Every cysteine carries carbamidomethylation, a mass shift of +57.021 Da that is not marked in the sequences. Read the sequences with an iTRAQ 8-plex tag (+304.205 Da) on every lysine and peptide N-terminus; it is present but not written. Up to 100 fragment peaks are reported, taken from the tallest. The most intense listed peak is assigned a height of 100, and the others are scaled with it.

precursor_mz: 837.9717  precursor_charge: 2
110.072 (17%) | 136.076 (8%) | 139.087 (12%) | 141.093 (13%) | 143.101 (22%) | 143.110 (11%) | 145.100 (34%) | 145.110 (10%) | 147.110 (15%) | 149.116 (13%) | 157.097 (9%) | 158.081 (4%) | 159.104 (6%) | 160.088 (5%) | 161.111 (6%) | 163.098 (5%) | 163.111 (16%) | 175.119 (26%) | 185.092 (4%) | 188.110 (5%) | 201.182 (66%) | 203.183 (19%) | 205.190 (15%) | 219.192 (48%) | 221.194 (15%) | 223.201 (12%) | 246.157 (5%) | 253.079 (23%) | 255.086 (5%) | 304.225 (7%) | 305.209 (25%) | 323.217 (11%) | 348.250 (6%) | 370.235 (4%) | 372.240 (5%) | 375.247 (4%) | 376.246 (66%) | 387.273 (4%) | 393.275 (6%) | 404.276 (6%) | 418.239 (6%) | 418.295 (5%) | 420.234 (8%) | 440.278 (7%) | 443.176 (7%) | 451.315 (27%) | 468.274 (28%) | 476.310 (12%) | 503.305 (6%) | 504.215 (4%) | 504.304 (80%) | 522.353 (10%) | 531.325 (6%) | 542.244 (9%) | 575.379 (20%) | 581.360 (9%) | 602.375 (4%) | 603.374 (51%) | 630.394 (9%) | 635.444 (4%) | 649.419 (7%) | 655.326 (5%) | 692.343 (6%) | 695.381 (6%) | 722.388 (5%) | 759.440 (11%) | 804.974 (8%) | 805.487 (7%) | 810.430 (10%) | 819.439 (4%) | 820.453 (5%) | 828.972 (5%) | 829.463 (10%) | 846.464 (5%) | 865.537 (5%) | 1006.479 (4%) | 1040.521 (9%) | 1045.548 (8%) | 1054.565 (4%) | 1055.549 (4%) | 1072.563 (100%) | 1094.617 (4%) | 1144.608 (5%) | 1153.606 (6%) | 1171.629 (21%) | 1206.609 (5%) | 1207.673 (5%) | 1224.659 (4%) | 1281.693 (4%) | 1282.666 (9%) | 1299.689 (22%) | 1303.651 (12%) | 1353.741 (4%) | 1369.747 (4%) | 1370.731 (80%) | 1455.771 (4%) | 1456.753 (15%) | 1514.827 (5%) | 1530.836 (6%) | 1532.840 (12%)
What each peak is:
468.274 b1
451.315 y1
829.463 parent-NH3++
810.430 b4
522.353 y2
1040.521 b6
581.360 b2
136.076 Imm-Y
440.278 a1
1153.606 b7
1207.673 y8
1206.609 b8-H2O
828.972 parent-H2O++
865.537 y5
635.444 y3
1224.659 b8
1094.617 y7
Peptide: YINDTEIAK
Estimated confidence: fairly high
Mods: only the fixed ones
Monoisotopic mass: 1673.9450 Da
Precursor mass error: -9.6 ppm
Explained intensity: 11%
Bond coverage: 6 of 8
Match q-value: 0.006
Species: Penaeus vannamei
Precursor neutral mass: 1673.929 Da
Residues whose order the peaks leave open: N3-D4, T5-E6

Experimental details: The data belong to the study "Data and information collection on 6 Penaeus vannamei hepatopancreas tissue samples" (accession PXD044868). Sample species: Penaeus vannamei. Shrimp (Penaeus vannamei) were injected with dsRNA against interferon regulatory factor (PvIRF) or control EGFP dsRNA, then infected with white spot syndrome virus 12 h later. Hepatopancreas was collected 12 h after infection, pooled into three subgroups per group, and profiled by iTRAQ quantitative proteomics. Conditions of this sample: material: hepatopancreas; treatment: white spot syndrome virus infection; time: 12 h post infection. Protease: trypsin. The data come from Q Exactive HF.